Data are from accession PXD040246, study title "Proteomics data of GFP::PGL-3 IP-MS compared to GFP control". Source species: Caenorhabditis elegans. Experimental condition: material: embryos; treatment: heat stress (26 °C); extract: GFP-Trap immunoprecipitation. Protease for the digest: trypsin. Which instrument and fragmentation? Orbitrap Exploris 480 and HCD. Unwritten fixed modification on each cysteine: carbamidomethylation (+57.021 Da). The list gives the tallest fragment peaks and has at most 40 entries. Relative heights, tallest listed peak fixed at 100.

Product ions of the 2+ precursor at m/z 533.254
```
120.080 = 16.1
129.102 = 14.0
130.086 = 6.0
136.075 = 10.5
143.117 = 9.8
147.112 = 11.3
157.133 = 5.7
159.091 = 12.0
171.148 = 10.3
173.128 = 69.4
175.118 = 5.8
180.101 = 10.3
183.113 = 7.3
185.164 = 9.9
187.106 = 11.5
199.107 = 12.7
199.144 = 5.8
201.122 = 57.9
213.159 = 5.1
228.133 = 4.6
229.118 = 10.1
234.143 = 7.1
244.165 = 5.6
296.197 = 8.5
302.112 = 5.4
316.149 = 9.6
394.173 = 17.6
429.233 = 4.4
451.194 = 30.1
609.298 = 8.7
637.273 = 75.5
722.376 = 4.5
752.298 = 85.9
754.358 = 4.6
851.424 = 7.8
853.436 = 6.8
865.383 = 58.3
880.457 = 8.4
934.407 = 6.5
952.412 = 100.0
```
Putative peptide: ISIDWGCSK
Estimated confidence: 0.99
Also possible: none
Formula: C46H72N12O15S
Explained intensity: 78%
Bonds covered: 8 of 8
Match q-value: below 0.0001
Protein match: LIN-65L (lin-65, Q95XN0)
Species: Caenorhabditis elegans
Interpreted peaks: [(129.102, "y1-H2O"), (130.086, "y1-NH3"), (147.112, "y1"), (159.091, "imm(W)"), (173.128, "a2"), (183.113, "b2-H2O"), (201.122, "b2"), (229.118, "internal ID"), (234.143, "y2"), (296.197, "b3-H2O"), (302.112, "internal DW"), (316.149, "internal SID"), (394.173, "y3"), (429.233, "b4"), (451.194, "y4"), (637.273, "y5"), (752.298, "y6"), (865.383, "y7"), (934.407, "y8-H2O"), (952.412, "y8")]